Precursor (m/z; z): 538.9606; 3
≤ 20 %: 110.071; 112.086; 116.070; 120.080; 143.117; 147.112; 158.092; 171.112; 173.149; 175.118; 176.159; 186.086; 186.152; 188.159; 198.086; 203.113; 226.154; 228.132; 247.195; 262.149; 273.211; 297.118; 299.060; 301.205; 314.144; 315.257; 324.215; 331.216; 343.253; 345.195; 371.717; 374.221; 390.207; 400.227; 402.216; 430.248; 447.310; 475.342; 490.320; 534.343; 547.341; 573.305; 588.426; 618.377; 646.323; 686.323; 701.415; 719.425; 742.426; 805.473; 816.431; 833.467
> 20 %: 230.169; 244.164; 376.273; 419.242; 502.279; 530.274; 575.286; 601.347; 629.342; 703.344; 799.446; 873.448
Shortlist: {"[TMT6plex]-DGQVIGIGAGQQSR": 0.99}
PTMs: a TMT 6/10/11-plex tag on the N-terminus
Formula: C64[13C]4H116N21[15N]O23
Calculated mass: 1613.8688 Da
Mass error: -5.5 ppm
Share of listed intensity explained: 69%
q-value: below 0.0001
Order taken from the database: G10-Q11
Peak assignments: 530.274: b3 | 629.342: b4 | 230.169: cleaved tag | 703.344: y7 | 799.446: b6 | 502.279: a3 | 873.448: y9 | 575.286: y5 | 601.347: a4 | 402.216: b2 | 646.323: y6 | 143.117: internal-IG-CO | 175.118: y1 | 345.195: b1 | 742.426: b5 | 186.086: internal-GQ | 171.112: internal-IG | 158.092: y1-NH3 | 390.207: y3 | 374.221: a2 | 228.132: internal-QV | 314.144: internal-GQQ | 262.149: y2 | 816.431: y8 | 112.086: immonium R-NH3 | 686.323: y7-NH3

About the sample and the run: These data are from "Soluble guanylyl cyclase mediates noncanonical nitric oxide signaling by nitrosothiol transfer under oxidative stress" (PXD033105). Species listed for the study: Mus musculus and Rattus norvegicus. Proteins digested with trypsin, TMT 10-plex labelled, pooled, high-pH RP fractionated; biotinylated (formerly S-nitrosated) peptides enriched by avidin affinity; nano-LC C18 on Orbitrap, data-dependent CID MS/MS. Digestion: trypsin. Acquisition was done on Q Exactive HF.